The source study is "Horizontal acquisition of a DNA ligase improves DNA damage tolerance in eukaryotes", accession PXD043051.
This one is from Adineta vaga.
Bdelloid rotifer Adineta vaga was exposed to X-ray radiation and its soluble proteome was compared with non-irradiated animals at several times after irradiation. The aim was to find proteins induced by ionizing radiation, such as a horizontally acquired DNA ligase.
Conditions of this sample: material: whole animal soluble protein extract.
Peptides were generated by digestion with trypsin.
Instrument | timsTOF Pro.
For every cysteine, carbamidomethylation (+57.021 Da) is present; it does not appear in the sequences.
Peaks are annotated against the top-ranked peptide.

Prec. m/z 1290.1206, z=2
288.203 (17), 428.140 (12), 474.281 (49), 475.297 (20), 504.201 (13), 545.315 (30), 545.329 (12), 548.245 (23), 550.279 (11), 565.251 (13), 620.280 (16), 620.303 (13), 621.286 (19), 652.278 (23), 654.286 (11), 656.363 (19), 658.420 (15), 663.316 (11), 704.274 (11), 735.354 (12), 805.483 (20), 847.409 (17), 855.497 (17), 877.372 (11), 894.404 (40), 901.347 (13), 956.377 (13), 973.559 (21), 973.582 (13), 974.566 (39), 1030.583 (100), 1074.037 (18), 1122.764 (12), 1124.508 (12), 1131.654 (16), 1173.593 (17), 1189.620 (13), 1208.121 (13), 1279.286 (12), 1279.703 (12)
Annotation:
288.203 y2 +LR
474.281 y3 +W
545.315 y4 +A
805.483 y6 +FL
973.559 y8 +PA
1030.583 y9 +G
565.251 b5
652.278 b6 +S
894.404 b8 +EI
877.372 b8-NH3
Peptide candidates:
- MGFTQSEIDEYFTGPAFLAWLR	85%
- something unlisted	15%
Formula: C121H171N27O34S
Calculated monoisotopic mass: 2578.2202 Da
Bond coverage: 9 of 21
Measured neutral mass: 2578.227 Da
Order taken from the database: M1-Q5, E7-I8, D9-T13, P15-A16, F17-L18, L21-R22